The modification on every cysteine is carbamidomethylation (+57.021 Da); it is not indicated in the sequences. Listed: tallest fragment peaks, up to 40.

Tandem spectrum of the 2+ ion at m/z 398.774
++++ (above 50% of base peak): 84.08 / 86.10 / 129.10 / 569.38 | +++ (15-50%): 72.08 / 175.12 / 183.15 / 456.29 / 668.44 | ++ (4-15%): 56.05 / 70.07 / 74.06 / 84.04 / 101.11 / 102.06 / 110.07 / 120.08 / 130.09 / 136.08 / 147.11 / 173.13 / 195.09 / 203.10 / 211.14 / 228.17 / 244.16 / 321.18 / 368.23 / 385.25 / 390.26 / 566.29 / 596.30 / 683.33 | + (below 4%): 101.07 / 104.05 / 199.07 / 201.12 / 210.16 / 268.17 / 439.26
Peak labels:
175.12  y1 +R
385.25  y3 +PL
456.29  y4 +A
569.38  y5 +I
668.44  y6 +V
228.17  b2 +KV
368.23  y3-NH3
439.26  y4-NH3
210.16  b2-H2O
211.14  b2-NH3
101.11  a1
390.26  parent-NH3^2
70.07  imm(P)
72.08  imm(V)
84.08  imm(K-NH3)
86.10  imm(L/I)
Assignment: KVIAPLR
Match confidence: 0.99
Elemental formula: C37H69N11O8; Cleavages seen: 5 of 6; Order taken from the database: P5-L6

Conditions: Taxonomy: Mus musculus. Recorded for this sample: strain: Pkd1 flox/flox; Pax8rtTA; TetOCre; material: primary kidney cell culture; extract: anti-Anks3 immunoprecipitate, 75 kDa gel band. Cleaved with trypsin. The data come from Q Exactive Plus.